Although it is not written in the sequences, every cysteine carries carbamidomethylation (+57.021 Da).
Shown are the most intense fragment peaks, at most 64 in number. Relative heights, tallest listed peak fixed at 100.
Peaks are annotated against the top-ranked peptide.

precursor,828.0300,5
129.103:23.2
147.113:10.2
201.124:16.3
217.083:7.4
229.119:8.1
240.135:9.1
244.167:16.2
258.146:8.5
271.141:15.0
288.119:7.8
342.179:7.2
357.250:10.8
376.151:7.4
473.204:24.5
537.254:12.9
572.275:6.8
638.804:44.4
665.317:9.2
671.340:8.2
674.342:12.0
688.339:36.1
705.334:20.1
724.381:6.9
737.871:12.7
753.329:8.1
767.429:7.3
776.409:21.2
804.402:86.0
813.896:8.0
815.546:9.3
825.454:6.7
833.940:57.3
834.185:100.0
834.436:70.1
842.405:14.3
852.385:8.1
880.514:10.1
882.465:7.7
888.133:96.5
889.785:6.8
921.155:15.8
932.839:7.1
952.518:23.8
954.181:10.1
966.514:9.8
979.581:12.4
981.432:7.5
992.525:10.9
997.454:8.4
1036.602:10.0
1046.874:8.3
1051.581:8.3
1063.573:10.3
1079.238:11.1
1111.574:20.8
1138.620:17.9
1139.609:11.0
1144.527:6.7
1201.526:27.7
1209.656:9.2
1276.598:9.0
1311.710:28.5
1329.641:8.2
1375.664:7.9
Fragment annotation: y1 +K = 147.113; y4 +MMQ = 537.254; y6 +TD = 753.329; y8 +EV = 981.432; y10 +GY = 1201.526; y11++ +K = 665.317; y14++ +PSL = 813.896; y15++ +G = 842.405; y24+++ = 888.133; y25+++ +V = 921.155; y26+++ +V = 954.181; y27+++ +D = 992.525; y28+++ +Y = 1046.874; y30+++ +PP = 1111.574; b2 +[Gln->pyro-Glu]-QK = 240.135; b6 = 705.334; b7 +V = 804.402; b11 = 1276.598; b11++ = 638.804; b12 +V = 1375.664; b12++ = 688.339; b13++ +V = 737.871; y1-H2O = 129.103; y2-NH3 = 258.146; a7 = 776.409; internal SL = 201.124; internal TD = 217.083; internal EV = 229.119; internal PYD = 376.151; internal PPYD = 473.204; internal PPYDV = 572.275; internal PPYDVV = 671.340
What it could be:
- [Gln->pyro-Glu]-QKQAEHVPPYDVVPSMRPVVLVGPSLKGYEVTDMMQK | 99%
Chemical formula: C185H295N47O54S3 | Monoisotopic mass: 4135.0945 Da | Error: +4.6 ppm | Species: Homo sapiens | Precursor neutral mass: 4135.114 Da

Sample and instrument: The material is from Homo sapiens. The proteins had been digested by trypsin. Fragmented using HCD.